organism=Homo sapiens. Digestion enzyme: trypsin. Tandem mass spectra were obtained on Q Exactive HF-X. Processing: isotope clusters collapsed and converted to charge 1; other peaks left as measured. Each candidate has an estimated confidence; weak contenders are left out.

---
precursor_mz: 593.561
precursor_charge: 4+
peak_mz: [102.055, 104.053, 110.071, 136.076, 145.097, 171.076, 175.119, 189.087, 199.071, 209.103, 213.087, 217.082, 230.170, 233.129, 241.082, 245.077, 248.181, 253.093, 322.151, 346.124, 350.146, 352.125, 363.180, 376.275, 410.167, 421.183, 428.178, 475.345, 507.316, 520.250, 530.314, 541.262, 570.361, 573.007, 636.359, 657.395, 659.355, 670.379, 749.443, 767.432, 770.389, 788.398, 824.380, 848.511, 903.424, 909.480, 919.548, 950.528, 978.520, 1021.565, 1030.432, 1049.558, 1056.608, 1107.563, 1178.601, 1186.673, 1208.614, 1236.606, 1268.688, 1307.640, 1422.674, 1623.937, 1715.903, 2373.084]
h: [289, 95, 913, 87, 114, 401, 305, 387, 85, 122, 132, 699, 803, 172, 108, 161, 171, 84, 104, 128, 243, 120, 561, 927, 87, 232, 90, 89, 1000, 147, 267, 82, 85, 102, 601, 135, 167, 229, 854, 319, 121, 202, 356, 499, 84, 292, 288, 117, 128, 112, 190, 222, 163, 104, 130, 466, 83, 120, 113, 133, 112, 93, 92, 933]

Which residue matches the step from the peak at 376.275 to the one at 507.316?
That is a gap of 131.041, so it matches methionine (M) (residue mass 131.040).

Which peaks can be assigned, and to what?
y1 +K(tmt) 376.275
y2 +M 507.316
y3 +E 636.359
y4 +L 749.443
y5 +V 848.511
y6 +A 919.548
y7 +H 1056.608
y9 +PD 1268.688
b2 +TD 217.082
b3 +E 346.124
b2-H2O 199.071
a2 189.087
internal-HA 209.103
internal-PD 213.087
internal-DE 245.077
internal-DH 253.093
internal-PDH 350.146
internal-PDHA 421.183
internal-PDHAV 520.250
internal-GK(tmt)D 530.314
internal-EGK(tmt)D 659.355
imm E 102.055
imm M 104.053
imm H 110.071
whole tag 230.170

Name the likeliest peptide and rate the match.
TDEEGK(tmt)DVPDHAVLEMK(tmt)
Match confidence: 0.99
Also possible: nothing close

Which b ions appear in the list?
b2 and b3.

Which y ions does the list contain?
y1, y2, y3, y4, y5, y6, y7 and y9.

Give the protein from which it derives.
Heterogeneous nuclear ribonucleoprotein U-like protein 1 (HNRNPUL1, Q9BUJ2), residues 546 to 562.

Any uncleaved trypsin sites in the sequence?
1 left uncut: after K6.